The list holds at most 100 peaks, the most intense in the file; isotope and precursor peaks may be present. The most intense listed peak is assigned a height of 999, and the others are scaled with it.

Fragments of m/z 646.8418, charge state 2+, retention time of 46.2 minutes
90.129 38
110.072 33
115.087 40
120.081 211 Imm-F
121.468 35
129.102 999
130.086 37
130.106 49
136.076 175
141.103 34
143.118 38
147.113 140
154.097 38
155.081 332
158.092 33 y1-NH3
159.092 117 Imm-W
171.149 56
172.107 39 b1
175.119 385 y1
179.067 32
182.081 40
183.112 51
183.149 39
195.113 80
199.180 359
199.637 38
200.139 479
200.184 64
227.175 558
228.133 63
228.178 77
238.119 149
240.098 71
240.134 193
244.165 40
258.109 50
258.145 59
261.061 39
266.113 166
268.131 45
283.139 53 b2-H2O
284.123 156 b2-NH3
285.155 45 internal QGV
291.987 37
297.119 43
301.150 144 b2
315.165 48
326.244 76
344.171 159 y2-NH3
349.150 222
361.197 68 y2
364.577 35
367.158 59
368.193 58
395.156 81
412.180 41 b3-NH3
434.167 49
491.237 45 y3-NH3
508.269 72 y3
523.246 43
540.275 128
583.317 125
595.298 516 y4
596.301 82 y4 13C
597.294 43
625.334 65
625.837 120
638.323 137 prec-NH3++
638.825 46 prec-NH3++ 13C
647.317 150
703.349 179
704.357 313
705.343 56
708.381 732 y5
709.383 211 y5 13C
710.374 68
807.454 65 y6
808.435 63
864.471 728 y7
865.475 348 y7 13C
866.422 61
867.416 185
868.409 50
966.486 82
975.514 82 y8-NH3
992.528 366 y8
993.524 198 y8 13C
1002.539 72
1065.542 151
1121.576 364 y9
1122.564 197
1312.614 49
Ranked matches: {"[Carbamyl]-KEQGVLSFWR": "very high, 99%"}
Molecular formula: C59H89N17O16
Theoretical neutral mass: 1291.6673 Da
Stretches of unproven order: none

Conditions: The biological source of the sample is Homo sapiens. Peptides were fragmented with HCD.